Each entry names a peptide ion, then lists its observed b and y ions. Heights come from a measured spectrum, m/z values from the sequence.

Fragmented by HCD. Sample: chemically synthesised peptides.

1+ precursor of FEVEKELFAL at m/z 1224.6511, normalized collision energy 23
1093.556:100.0 = b9
1022.519:93.0 = b8
875.451:50.0 = b7
762.367:23.0 = b6
633.324:9.0 = b5
720.429:8.0 = y6
505.229:7.0 = b4
948.540:5.0 = y8
849.472:4.0 = y7
376.187:1.0 = b3

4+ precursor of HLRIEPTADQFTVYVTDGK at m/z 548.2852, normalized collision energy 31
581.304:100.0 = b10^2
517.275:86.0 = b9^2
682.341:82.0 = y6
420.209:53.0 = y4
519.277:41.0 = y5
781.409:35.0 = y7
204.134:32.0 = y2
654.838:23.0 = b11^2
882.457:23.0 = y8
459.761:21.0 = b8^2
147.113:18.0 = y1
319.161:18.0 = y3
649.378:18.0 = b5
470.577:15.0 = b12^3
1033.542:15.0 = b9
705.362:13.0 = b12^2
424.243:12.0 = b7^2
918.516:9.0 = b8
1161.601:7.0 = b10
579.295:6.0 = y10^2
325.193:4.0 = b5^2
341.674:4.0 = y6^2
251.150:3.0 = b2
373.719:3.0 = b6^2
836.428:3.0 = b14^2
847.478:3.0 = b7

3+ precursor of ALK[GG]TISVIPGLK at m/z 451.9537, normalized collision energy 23
414.271:100.0 = y4
713.456:74.0 = y7
527.355:42.0 = y5
827.499:32.0 = b7
626.424:23.0 = y6
585.366:19.0 = y10^2
528.314:12.0 = b4
641.398:12.0 = b5
728.430:12.0 = b6
357.231:9.0 = y7^2
185.128:8.0 = b2
207.639:8.0 = y4^2
159.113:6.0 = y3^2
264.181:6.0 = y5^2
364.719:5.0 = b6^2
427.266:5.0 = b3
317.218:3.0 = y3
321.203:3.0 = b5^2
826.540:3.0 = y8
413.773:2.0 = y8^2
470.795:2.0 = b8^2
940.583:2.0 = b8
147.113:1.0 = y1
264.661:1.0 = b4^2
313.715:1.0 = y6^2
641.908:1.0 = y11^2

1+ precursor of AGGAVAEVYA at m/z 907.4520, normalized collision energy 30
556.273:100.0 = b7
257.124:77.0 = b4
356.193:75.0 = b5
427.230:44.0 = b6
655.341:28.0 = b8
253.118:25.0 = y2
186.087:14.0 = b3
352.187:3.0 = y3
818.404:3.0 = b9
129.066:2.0 = b2